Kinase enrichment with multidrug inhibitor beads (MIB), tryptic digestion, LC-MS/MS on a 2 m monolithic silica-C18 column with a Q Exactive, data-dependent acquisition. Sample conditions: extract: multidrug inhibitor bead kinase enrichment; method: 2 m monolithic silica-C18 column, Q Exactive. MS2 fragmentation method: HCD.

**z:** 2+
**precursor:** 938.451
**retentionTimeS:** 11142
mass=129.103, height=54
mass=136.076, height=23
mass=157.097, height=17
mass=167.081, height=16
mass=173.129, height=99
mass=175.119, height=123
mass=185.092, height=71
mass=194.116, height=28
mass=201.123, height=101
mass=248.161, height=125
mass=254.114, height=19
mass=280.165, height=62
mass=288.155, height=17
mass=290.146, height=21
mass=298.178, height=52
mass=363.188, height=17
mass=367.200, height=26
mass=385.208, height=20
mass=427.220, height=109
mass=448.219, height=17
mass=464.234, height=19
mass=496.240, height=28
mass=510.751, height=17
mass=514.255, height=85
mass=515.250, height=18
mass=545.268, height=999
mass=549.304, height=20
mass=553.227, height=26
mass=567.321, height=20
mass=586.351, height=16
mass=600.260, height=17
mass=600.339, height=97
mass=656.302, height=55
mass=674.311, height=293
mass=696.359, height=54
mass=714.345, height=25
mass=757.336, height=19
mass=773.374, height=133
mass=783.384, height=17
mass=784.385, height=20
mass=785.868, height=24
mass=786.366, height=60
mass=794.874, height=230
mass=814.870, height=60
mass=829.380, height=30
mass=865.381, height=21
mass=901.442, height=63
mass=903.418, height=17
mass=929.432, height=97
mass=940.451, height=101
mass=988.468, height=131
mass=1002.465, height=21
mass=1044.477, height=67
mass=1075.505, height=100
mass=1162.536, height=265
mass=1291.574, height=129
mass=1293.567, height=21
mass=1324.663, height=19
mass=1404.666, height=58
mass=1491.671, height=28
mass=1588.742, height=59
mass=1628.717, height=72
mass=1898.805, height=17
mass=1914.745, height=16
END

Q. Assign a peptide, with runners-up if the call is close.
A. SLSPSLESSSQVEPGTDR (prob. 99%)

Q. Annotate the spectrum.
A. 545.268 y5; 674.311 y6; 1162.536 y11; 794.874 y15++; 773.374 y7; 988.468 y9; 1291.574 y12; 175.119 y1; 427.220 PSLE internal; 201.123 b2; 1075.505 y10; 173.129 a2; 185.092 SP internal; 901.442 y8; 280.165 LSP-H2O internal; 786.366 y15-NH3++; 1588.742 y15; 1404.666 y13; 656.302 y6-H2O; 696.359 b7-H2O; 298.178 LSP internal; 829.380 y16-H2O++; 367.200 b4-H2O; 785.868 y15-H2O++; 290.146 y2; 567.321 b6-H2O; 385.208 b4; 288.155 b3; 783.384 b8-H2O; 157.097 SP-CO internal; 448.219 y4; 167.081 SP-H2O internal

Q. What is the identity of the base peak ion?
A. The peak at m/z 545.268 is assigned to y5, which represents the last 5 residues (PGTDR), charge 1+.

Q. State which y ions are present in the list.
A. y1, y2, y4, y5, y6, y7, y8, y9, y10, y11, y12, y13 and y15.